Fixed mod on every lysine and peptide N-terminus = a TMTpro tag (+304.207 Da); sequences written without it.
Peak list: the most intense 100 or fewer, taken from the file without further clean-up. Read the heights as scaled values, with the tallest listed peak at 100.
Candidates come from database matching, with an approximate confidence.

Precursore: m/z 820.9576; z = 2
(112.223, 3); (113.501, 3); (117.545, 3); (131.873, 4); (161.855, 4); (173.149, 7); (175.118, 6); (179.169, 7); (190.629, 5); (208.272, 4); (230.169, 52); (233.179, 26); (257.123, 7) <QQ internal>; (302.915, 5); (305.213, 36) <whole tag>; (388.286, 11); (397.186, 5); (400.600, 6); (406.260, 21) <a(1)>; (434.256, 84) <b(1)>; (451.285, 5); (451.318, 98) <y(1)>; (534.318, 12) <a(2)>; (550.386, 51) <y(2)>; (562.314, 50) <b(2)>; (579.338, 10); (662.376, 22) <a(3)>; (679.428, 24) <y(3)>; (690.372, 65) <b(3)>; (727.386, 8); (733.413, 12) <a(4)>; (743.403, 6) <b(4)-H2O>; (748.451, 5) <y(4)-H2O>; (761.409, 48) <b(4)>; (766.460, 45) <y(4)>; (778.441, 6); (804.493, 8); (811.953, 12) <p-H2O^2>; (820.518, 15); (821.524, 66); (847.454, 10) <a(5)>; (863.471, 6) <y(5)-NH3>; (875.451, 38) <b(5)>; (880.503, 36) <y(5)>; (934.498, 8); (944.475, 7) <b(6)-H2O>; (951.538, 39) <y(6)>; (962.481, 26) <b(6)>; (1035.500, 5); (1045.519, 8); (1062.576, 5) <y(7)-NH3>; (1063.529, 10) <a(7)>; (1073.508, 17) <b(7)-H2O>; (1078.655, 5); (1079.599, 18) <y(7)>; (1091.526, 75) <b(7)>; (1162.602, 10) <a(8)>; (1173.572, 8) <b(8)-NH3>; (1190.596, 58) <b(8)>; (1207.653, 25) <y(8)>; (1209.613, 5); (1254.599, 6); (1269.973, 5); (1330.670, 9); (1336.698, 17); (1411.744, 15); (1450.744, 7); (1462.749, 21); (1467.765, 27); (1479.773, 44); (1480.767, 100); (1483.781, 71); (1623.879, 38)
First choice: EQQANSEVK
Certainty: very high
Mass error: -1.2 ppm | Bonds covered: 8 of 8 | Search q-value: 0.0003 | Source protein: Obscurin (Obscn, A2AAJ9) | Location: 1510-1518 | Observed mass: 1639.901 Da

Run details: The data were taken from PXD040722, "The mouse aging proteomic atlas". Species of origin: Mus musculus. Sample conditions: strain: C57BL/6J; genotype: wild type; mixed in run: ages 6, 15, 24 and 30 months. Peptides were produced with trypsin as the protease. The spectra were recorded on Orbitrap Fusion Lumos.